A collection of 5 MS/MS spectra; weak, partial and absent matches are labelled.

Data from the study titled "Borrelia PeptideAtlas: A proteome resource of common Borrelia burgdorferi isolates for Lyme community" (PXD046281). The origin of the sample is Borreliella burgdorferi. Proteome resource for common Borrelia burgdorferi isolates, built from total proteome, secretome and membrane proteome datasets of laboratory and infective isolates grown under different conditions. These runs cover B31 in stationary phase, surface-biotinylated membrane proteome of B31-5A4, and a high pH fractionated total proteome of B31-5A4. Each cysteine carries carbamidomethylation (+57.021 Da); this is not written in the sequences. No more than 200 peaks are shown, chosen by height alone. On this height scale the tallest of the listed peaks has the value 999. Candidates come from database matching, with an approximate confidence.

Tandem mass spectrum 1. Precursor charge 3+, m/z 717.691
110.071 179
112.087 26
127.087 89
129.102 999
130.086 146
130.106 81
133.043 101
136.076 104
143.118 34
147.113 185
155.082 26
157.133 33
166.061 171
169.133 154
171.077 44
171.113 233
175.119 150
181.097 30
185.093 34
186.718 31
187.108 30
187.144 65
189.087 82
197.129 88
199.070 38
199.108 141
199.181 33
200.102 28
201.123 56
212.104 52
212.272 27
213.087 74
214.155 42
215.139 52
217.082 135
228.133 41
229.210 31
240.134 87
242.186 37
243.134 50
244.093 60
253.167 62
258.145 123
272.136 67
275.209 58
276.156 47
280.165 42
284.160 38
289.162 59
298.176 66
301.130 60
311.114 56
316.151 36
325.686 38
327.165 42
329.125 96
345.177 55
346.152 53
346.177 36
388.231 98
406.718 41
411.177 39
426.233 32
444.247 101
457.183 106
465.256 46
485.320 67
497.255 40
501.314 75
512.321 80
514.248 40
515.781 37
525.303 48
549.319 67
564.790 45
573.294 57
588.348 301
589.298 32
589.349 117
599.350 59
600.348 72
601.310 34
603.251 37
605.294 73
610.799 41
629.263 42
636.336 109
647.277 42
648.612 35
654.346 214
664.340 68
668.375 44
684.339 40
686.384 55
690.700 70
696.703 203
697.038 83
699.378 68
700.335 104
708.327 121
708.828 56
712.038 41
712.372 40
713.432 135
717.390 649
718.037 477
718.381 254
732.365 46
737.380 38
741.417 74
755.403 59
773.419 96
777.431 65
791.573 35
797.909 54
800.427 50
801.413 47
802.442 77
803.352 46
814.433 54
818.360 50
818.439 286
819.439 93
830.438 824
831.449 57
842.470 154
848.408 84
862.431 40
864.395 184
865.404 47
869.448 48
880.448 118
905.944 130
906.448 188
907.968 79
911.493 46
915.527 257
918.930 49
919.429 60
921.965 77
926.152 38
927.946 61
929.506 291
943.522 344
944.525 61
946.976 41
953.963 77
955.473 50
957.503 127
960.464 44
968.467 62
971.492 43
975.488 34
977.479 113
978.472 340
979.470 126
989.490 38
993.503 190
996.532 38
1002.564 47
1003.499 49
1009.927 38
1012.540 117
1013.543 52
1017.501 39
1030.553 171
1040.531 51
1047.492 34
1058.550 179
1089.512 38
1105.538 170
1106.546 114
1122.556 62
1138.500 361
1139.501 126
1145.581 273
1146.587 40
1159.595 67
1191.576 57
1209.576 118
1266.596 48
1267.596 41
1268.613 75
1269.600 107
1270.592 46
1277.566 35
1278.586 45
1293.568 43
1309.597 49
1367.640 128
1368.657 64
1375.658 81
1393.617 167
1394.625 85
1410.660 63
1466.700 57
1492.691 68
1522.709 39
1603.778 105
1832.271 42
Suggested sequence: (+42.01)-TPVSEKVTKCCTESLVNR via the M+1 peak (very high, 99%)
Observed mass: 2150.051 Da (M+1 peak) | Residues the ladder does not order: T1-P2, T12-E13
Annotation: 112.087 -> Imm-R-NH3; 133.043 -> Imm-C(cam); 175.119 -> y1; 272.136 -> y2-NH3; 289.162 -> y2; 388.231 -> y3; 501.314 -> y4; 588.348 -> y5; 589.349 -> y5 M+1; 699.378 -> y6-H2O; 797.909 -> y13++; 800.427 -> y7-H2O; 801.413 -> y7-NH3; 818.439 -> y7; 819.439 -> y7 M+1; 862.431 -> y14++; 905.944 -> y15++; 906.448 -> y15++ M+1; 946.976 -> y16-NH3++; 955.473 -> y16++; 960.464 -> y8-H2O; 978.472 -> y8; 979.470 -> y8 M+1; 1138.500 -> y9; 1139.501 -> y9 M+1; 1266.596 -> y10; 1267.596 -> y10 M+1; 1367.640 -> y11; 1368.657 -> y11 M+1; 1466.700 -> y12

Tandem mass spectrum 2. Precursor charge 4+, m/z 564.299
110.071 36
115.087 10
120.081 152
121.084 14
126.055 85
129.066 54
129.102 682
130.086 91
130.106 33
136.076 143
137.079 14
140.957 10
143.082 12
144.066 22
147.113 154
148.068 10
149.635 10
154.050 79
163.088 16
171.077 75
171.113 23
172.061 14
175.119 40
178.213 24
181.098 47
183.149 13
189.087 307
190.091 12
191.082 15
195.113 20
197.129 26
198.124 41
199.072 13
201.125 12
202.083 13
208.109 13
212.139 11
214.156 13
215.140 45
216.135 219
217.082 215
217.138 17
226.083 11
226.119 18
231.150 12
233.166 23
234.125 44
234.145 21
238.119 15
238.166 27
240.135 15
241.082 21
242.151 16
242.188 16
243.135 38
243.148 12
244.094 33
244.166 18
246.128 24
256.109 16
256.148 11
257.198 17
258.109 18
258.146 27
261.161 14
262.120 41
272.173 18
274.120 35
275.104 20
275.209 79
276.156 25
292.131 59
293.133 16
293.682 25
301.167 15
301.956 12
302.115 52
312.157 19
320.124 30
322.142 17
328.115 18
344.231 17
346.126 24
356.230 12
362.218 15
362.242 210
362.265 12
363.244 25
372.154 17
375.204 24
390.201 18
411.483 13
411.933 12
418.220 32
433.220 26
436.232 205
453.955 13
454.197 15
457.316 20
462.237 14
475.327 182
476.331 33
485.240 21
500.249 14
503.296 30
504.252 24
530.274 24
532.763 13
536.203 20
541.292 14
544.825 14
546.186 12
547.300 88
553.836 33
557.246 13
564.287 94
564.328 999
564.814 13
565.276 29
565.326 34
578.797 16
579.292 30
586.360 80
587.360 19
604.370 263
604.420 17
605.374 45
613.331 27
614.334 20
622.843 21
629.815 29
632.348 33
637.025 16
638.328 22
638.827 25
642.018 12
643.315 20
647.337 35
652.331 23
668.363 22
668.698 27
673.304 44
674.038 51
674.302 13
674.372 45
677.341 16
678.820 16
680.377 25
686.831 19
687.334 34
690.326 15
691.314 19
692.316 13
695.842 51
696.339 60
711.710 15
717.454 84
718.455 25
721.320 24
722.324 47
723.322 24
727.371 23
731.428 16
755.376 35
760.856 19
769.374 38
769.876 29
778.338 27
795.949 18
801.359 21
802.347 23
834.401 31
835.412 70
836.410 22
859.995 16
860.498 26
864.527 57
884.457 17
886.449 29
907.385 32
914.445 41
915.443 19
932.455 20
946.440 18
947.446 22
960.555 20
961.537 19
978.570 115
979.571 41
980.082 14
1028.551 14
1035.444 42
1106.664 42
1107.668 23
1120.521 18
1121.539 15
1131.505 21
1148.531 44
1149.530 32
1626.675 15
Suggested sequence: none found
Observed mass: 2253.167 Da

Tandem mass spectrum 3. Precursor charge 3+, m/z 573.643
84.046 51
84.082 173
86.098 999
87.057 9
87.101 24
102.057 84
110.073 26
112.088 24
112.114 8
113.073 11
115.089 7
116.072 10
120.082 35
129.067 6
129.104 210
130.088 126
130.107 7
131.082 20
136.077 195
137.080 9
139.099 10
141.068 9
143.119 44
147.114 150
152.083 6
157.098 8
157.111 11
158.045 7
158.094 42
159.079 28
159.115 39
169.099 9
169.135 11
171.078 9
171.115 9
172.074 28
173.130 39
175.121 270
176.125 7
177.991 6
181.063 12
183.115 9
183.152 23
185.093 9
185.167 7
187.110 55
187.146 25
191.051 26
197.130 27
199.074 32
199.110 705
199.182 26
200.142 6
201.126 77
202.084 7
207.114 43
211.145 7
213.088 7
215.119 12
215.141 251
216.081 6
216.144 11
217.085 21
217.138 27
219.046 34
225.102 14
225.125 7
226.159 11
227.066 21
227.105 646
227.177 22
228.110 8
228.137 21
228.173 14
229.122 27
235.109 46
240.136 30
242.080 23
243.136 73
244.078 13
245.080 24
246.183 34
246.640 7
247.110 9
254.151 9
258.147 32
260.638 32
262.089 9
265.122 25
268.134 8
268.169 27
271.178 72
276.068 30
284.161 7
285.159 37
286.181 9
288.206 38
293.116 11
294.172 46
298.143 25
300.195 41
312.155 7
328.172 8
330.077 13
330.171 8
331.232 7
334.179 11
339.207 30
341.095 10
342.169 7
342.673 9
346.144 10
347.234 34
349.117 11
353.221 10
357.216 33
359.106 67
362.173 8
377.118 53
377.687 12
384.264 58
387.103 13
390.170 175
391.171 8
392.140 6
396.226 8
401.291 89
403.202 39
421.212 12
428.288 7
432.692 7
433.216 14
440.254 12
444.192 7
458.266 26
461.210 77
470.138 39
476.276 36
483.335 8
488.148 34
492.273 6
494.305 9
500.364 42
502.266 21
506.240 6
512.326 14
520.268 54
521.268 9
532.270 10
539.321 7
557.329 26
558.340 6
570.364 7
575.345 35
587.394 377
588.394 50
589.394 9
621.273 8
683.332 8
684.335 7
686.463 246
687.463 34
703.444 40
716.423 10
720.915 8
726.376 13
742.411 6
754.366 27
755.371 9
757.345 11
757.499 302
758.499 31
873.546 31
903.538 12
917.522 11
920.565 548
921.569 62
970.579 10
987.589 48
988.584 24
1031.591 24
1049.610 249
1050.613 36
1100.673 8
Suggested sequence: (+42.01)-RRHPEY(+79.97)AVSVLLR via the M+1 peak (very high, 99%)
Observed mass: 1717.907 Da (M+1 peak) | Residues the ladder does not order: R1-Y6
Annotation: 84.046 -> Imm-E-H2O; 86.098 -> Imm-L/I; 87.101 -> Imm-L/I M+1; 102.057 -> Imm-E; 110.073 -> Imm-H; 112.088 -> Imm-R-NH3; 136.077 -> Imm-Y; 137.080 -> Imm-Y M+1; 157.111 -> y1-H2O; 158.094 -> y1-NH3; 175.121 -> y1; 176.125 -> y1 M+1; 240.136 -> internal AVS-H2O; 258.147 -> internal AVS; 268.169 -> internal VSV-H2O; 271.178 -> y2-NH3; 286.181 -> internal VSV; 288.206 -> y2; 300.195 -> internal SVL; 357.216 -> internal AVSV; 384.264 -> y3-NH3; 401.291 -> y3; 470.138 -> internal PEY(+79.97); 483.335 -> y4-NH3; 500.364 -> y4; 520.268 -> internal RHPE; 521.268 -> internal RHPE M+1; 570.364 -> y5-NH3; 587.394 -> y5; 588.394 -> y5 M+1; 589.394 -> y5 M+2; 686.463 -> y6; 687.463 -> y6 M+1; 757.499 -> y7; 758.499 -> y7 M+1

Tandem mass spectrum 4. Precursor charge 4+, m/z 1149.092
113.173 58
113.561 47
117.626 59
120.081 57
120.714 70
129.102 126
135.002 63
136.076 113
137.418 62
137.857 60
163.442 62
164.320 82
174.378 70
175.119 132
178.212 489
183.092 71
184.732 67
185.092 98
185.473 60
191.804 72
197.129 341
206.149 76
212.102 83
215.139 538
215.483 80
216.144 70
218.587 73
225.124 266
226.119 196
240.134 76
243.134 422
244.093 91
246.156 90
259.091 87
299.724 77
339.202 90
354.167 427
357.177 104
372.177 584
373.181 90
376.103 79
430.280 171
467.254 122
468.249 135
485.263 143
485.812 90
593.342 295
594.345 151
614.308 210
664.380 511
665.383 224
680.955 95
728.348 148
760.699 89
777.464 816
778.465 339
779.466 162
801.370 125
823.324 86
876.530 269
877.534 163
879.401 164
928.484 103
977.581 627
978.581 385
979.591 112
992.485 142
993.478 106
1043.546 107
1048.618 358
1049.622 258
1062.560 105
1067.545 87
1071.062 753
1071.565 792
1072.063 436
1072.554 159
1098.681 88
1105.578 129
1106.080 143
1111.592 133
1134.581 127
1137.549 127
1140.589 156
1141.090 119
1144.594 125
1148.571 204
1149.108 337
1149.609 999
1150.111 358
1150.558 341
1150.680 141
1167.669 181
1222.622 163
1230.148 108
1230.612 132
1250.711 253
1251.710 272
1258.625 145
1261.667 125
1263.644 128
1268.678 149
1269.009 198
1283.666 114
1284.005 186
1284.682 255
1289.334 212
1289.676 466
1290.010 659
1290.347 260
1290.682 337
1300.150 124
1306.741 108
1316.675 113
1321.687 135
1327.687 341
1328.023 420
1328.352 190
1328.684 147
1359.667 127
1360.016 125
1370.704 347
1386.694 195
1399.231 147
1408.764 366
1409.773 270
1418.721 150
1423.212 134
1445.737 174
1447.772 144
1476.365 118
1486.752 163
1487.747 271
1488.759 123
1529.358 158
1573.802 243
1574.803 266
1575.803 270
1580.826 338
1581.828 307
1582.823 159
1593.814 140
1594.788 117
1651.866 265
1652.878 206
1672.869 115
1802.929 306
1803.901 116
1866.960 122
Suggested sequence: unassigned
Observed mass: 4592.339 Da

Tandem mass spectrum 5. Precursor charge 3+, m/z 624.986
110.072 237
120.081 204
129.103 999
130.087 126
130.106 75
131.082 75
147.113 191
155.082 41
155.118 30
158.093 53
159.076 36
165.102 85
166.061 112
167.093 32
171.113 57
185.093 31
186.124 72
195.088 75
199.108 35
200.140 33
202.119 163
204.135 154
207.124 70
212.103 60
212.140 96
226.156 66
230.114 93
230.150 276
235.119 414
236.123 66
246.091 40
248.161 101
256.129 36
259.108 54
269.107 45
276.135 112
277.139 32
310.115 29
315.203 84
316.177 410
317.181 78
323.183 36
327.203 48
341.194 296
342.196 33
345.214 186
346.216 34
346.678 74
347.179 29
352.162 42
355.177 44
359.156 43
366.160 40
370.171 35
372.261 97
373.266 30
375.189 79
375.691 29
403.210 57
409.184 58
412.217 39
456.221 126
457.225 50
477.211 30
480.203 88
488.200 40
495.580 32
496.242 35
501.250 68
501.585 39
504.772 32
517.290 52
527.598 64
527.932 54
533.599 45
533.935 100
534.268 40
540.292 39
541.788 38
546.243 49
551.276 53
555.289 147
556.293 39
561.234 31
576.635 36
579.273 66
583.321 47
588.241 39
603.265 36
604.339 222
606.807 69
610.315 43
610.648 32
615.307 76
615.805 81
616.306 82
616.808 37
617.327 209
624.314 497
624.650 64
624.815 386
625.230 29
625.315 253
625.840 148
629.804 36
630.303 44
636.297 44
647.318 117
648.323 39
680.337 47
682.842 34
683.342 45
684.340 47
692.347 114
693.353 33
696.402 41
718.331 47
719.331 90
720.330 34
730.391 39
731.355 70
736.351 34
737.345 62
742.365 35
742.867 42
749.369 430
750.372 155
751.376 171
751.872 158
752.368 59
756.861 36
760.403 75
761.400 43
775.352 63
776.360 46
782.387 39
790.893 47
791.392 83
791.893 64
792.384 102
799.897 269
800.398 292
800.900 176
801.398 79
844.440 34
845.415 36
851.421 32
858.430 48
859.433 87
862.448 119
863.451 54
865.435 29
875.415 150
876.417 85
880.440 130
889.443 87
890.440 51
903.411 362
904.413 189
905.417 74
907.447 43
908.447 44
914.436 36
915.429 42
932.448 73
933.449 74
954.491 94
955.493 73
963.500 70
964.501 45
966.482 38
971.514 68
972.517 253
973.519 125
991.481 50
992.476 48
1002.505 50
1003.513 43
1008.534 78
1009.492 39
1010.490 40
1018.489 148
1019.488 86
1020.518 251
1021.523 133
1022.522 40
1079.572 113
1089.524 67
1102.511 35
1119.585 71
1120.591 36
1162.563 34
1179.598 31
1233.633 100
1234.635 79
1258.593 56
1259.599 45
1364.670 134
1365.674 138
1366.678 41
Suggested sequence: (+42.01)-TKPHMNVGTIGHVDHGK via the M+3 peak (very high, 99%)
Observed mass: 1871.936 Da (M+3 peak) | Residues the ladder does not order: T1-K2
Annotation: 110.072 -> Imm-H; 129.103 -> y1-H2O; 130.087 -> y1-NH3; 130.106 -> y1-H2O M+1; 147.113 -> y1; 186.124 -> y2-H2O; 204.135 -> y2; 310.115 -> internal DHG; 323.183 -> y3-H2O; 341.194 -> y3; 342.196 -> y3 M+1; 346.678 -> y6++; 347.179 -> y6++ M+1; 352.162 -> internal HVD; 366.160 -> internal PHM; 375.189 -> y7++; 375.691 -> y7++ M+1; 409.184 -> internal GHVD; 456.221 -> y4; 457.225 -> y4 M+1; 480.203 -> internal PHMN; 496.242 -> b9-NH3++; 501.250 -> y14+++; 501.585 -> y14+++ M+1; 533.599 -> y15+++; 533.935 -> y15+++ M+1; 534.268 -> y15+++ M+2; 555.289 -> y5; 556.293 -> y5 M+1; 579.273 -> internal PHMNV; 617.327 -> y12++; 636.297 -> internal PHMNVG; 682.842 -> y13++; 683.342 -> y13++ M+1; 692.347 -> y6; 693.353 -> y6 M+1; 731.355 -> y7-H2O; 742.365 -> y14-H2O++; 742.867 -> y14-H2O++ M+1; 749.369 -> y7; 750.372 -> y7 M+1; 751.376 -> y7 M+2; 752.368 -> y7 M+3; 756.861 -> b14-NH3++; 790.893 -> y15-H2O++; 791.392 -> y15-NH3++; 791.893 -> y15-NH3++ M+1; 792.384 -> y15-NH3++ M+2; 799.897 -> y15++; 800.398 -> y15++ M+1; 800.900 -> y15++ M+2; 801.398 -> y15++ M+3; 844.440 -> y8-H2O; 862.448 -> y8; 863.451 -> y8 M+1; 889.443 -> b8-H2O; 890.440 -> b8-H2O M+1; 907.447 -> b8; 908.447 -> b8 M+1; 963.500 -> y9; 964.501 -> y9 M+1; 1002.505 -> y10-H2O; 1003.513 -> y10-H2O M+1; 1020.518 -> y10; 1021.523 -> y10 M+1; 1022.522 -> y10 M+2; 1119.585 -> y11; 1120.591 -> y11 M+1; 1233.633 -> y12; 1234.635 -> y12 M+1; 1364.670 -> y13; 1365.674 -> y13 M+1; 1366.678 -> y13 M+2